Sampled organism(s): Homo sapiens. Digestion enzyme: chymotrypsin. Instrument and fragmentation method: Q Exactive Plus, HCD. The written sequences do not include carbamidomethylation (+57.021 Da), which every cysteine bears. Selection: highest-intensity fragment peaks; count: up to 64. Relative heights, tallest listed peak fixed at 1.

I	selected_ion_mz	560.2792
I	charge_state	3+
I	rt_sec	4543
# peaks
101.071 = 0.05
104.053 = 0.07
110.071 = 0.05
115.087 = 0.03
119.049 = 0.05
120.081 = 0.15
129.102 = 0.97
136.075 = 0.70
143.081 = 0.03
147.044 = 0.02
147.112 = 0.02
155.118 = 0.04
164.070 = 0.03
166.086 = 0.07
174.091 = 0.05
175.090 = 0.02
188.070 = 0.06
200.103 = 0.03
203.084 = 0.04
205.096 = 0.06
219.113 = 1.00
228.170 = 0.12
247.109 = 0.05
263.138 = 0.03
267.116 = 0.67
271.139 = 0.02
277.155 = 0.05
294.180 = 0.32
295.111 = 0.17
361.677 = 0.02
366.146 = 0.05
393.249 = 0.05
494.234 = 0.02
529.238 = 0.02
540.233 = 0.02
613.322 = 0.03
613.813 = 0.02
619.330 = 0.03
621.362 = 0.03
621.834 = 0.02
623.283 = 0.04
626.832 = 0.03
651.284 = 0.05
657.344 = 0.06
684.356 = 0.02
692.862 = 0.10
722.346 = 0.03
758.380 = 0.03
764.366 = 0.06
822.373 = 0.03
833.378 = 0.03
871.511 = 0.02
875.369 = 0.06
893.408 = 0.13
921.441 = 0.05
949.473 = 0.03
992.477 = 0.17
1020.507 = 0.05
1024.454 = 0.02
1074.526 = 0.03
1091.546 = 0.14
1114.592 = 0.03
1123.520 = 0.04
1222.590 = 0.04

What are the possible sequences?
1) YMAAQENHLEVVKF (0.99)

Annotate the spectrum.
y1 at 166.086, y2 at 294.180, y3 at 393.249, y5 at 621.362, y7 at 871.511, y9 at 1114.592, y10++ at 621.834, y11++ at 657.344, y12++ at 692.862, y13++ at 758.380, b2 at 295.111, b3 at 366.146, y2-NH3 at 277.155, y10-NH3++ at 613.322, y12-NH3++ at 684.356, a2 at 267.116, AA-CO internal at 115.087, AA internal at 143.081, MA-CO internal at 175.090, AQ internal at 200.103, MA internal at 203.084, VK internal at 228.170, AAQ internal at 271.139, ENHL internal at 494.234, Imm-Q at 101.071, Imm-M at 104.053, Imm-H at 110.071, Imm-F at 120.081, Imm-Y at 136.075